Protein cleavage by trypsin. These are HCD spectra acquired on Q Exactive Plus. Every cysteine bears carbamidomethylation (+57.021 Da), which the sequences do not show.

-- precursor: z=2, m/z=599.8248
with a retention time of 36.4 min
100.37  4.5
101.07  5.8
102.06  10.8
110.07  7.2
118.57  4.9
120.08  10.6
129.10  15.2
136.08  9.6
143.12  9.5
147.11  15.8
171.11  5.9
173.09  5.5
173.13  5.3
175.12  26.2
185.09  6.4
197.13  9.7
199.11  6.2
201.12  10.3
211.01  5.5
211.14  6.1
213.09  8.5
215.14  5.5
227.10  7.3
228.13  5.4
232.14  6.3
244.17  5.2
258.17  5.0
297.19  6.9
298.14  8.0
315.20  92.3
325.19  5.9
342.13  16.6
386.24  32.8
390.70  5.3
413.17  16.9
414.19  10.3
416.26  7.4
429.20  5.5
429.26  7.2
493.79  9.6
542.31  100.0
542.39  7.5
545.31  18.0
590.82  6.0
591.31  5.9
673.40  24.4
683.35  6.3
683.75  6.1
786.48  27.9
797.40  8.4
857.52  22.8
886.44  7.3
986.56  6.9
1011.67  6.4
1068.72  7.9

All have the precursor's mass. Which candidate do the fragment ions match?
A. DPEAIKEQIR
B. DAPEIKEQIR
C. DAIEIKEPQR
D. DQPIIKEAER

Which one? A, DPEAIKEQIR.

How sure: confident
Annotated peaks:
  175.12 y1+
  416.26 y3+
  545.31 y4+
  673.40 y5+
  786.48 y6+
  857.52 y7+
  429.26 y7++
  986.56 y8+
  493.79 y8++
  542.31 y9++
  213.09 b2+
  342.13 b3+
  413.17 b4+
  185.09 a2+
  590.82 prec-H2O++
  591.31 prec-NH3++
  199.11 int. PE-CO
  227.10 int. PE
  298.14 int. PEA
  101.07 immonium Q
  102.06 immonium E